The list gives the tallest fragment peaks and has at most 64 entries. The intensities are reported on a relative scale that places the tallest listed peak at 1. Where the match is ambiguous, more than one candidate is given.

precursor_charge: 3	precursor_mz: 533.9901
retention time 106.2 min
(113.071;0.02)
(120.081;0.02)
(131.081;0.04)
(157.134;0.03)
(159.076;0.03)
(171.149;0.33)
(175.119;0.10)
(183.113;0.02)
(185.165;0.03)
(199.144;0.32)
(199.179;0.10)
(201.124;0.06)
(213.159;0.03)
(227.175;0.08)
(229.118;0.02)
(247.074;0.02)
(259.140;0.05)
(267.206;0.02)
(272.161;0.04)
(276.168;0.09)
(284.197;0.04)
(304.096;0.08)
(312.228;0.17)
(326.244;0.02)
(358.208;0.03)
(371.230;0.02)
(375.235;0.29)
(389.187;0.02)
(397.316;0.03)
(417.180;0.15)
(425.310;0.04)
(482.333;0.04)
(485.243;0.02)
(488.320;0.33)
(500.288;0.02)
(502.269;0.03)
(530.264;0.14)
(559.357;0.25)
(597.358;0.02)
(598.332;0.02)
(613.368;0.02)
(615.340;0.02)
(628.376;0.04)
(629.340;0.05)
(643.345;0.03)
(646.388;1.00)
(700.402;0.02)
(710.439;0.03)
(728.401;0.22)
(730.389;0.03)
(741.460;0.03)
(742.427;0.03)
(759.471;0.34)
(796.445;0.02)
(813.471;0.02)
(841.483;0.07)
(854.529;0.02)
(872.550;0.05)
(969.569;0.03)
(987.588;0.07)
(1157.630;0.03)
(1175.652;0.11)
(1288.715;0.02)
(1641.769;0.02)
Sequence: VVLLGMDILSALVTR 99%
Mods: none; Molecular formula: C72H130N18O20S; Theoretical neutral mass: 1598.9429 Da; Bond coverage: 13 of 14
Fragment assignments: int(SA-CO) (131.081) | int(SA) (159.076) | a2 (171.149) | y1 (175.119) | int(LS-H2O) (183.113) | int(VL-CO) (185.165) | b2 (199.144) | int(LL-CO) (199.179) | int(LS) (201.124) | int(VL) (213.159) | int(LL) (227.175) | int(DI) (229.118) | int(MD) (247.074) | y2-NH3 (259.140) | int(LSA) (272.161) | y2 (276.168) | int(LLG) (284.197) | int(GMD) (304.096) | b3 (312.228) | int(VLL) (326.244) | y3-NH3 (358.208) | y7-H2O++ (371.230) | y3 (375.235) | a4 (397.316) | int(LGMD) (417.180) | b4 (425.310) | b5 (482.333) | y4 (488.320) | y5 (559.357) | b6 (613.368) | y6-H2O (628.376) | y6 (646.388) | a7 (700.402) | b7 (728.401) | y7-H2O (741.460) | y14-NH3++ (742.427) | y7 (759.471) | b8 (841.483) | y8 (872.550) | y9-H2O (969.569) | y9 (987.588) | y11-H2O (1157.630) | y11 (1175.652)

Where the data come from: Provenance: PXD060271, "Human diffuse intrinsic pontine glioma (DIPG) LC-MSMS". The specimen is from Homo sapiens. Digestion protease: trypsin. Recorded with HCD fragmentation (instrument: Q Exactive HF).